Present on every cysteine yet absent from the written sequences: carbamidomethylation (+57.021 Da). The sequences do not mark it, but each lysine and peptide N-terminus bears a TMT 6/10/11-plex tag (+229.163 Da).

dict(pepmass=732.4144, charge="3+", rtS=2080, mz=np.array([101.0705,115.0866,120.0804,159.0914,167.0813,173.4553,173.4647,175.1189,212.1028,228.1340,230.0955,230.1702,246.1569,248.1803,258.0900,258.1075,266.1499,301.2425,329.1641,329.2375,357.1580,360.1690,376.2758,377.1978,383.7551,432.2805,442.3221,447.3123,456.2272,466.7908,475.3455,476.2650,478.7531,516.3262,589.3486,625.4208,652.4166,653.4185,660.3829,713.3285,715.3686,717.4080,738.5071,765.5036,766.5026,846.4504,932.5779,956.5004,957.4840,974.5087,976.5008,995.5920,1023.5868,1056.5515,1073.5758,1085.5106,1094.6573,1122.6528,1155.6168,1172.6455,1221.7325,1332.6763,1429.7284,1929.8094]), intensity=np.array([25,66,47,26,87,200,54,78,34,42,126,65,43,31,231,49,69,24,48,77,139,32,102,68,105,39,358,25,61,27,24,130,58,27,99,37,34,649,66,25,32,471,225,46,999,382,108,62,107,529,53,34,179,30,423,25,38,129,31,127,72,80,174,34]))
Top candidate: VLPNLPCVVQEGAIVMAR - 99%
Mods: only the fixed ones; Molecular formula: C94[13C]4H168N25[15N]O26S2; Monoisotopic mass: 2194.2169 Da; Matched intensity: 84%; Cleavages seen: 16 of 17; Precursor neutral mass: 2194.221 Da; Residues the ladder does not order: P3-N4
Peak labels: [(101.07, "imm(Q)"), (175.12, "y1"), (212.10, "internal PN"), (228.13, "internal NL"), (230.10, "internal PC-CO"), (230.17, "cleaved tag"), (246.16, "y2"), (258.09, "internal PC"), (258.11, "internal QE"), (301.24, "a1"), (329.24, "b1"), (357.16, "internal PCV"), (360.17, "y3-NH3"), (377.20, "y3"), (442.32, "b2"), (456.23, "internal PCVV"), (476.27, "y4"), (478.75, "y9-H2O^2"), (589.35, "y5"), (625.42, "a4"), (653.42, "b4"), (660.38, "y6"), (713.33, "internal PCVVQE"), (715.37, "y13^2"), (717.41, "y7"), (738.51, "a5"), (766.50, "b5"), (846.45, "y8"), (956.50, "y9-H2O"), (957.48, "y9-NH3"), (974.51, "y9"), (995.59, "a7"), (1023.59, "b7"), (1056.55, "y10-NH3"), (1073.58, "y10"), (1094.66, "a8"), (1122.65, "b8"), (1155.62, "y11-NH3"), (1172.65, "y11"), (1221.73, "b9"), (1332.68, "y12"), (1429.73, "y13")]

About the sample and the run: Sample origin: Homo sapiens. The sample: material: sperm from semen; clinical group: normal. Enzymatic digestion was performed using trypsin. Precursors were fragmented using HCD; instrument: Orbitrap Fusion.